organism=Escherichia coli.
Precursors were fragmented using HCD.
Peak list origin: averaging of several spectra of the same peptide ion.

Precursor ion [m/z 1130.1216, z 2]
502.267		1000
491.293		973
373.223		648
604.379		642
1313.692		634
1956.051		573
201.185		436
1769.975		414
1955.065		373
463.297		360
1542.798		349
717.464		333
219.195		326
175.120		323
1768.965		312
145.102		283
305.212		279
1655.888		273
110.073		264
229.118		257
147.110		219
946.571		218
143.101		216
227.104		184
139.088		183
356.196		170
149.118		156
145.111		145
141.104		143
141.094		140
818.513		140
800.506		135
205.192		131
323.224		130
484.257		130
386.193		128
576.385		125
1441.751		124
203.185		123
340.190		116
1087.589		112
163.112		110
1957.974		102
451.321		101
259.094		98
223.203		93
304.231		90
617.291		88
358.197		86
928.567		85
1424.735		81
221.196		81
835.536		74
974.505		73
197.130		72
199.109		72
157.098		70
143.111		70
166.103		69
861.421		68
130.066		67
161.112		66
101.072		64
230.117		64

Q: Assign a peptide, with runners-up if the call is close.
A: (+304.21)-WLLTQPEILMLDEPTR
Match confidence: very strong, 99%

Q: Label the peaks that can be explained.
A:
502.267	y4
491.293	b1
373.223	y3
604.379	b2
1313.692	y11
1769.975	y15 13C
463.297	a1
1542.798	y13
717.464	b3
175.120	y1
1768.965	y15
305.212	tag ion
1655.888	y14
229.118	internal LD
946.571	b5
227.104	internal PE
356.196	y3-17
818.513	b4
800.506	b4-18
484.257	y4-18
576.385	a2
1441.751	y12
340.190	internal PEI
1087.589	y9
617.291	y5
928.567	b5-18
1424.735	y12-17
974.505	y8
199.109	internal PT
861.421	y7
101.072	Q immonium
230.117	internal TQ

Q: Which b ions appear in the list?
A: b1, b2, b3, b4 and b5.

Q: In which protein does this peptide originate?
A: Galactose/methyl galactoside import ATP-binding protein MglA (mglA, P0AAG8), residues 420 to 435.